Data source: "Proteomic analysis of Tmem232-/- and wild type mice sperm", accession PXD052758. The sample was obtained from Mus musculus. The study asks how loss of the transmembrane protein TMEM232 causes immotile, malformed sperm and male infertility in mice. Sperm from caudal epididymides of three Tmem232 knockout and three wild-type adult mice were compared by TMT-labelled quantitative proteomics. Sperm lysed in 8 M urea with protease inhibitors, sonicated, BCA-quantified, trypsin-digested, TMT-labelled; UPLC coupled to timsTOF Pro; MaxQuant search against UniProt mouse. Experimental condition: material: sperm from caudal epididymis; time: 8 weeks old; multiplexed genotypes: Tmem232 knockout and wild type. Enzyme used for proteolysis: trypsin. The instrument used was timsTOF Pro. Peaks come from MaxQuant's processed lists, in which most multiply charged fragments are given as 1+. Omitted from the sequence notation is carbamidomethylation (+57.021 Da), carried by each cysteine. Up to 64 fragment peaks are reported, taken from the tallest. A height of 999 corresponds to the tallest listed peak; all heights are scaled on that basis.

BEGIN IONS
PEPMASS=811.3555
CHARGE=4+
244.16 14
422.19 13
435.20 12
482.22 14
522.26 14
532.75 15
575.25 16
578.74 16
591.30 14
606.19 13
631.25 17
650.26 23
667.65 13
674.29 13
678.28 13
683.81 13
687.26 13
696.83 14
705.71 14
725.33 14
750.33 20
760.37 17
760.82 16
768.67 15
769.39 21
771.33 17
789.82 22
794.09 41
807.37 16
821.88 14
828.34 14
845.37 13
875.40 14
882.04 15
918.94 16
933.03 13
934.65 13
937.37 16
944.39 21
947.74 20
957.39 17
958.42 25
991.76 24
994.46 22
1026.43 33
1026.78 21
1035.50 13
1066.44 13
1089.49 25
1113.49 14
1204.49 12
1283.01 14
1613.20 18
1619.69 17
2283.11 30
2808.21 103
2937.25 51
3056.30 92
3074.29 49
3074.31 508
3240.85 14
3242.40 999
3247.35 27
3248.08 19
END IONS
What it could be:
1. APHEGTPSERPTEGVCTYCSHEIQDCPK (prob. 60%)
2. something unlisted (prob. 40%)
Neutral mass: 3241.393 Da
Assigned peaks: 244.16 [y2] | 435.20 [b4] | 575.25 [b6-H2O] | 760.37 [y6] | 760.82 [y12-NH3 2+] | 828.34 [b22 3+] | 1113.49 [y9] | 2808.21 [y24] | 2937.25 [y25] | 3056.30 [y26-H2O] | 3074.31 [y26] | 3242.40 [prec]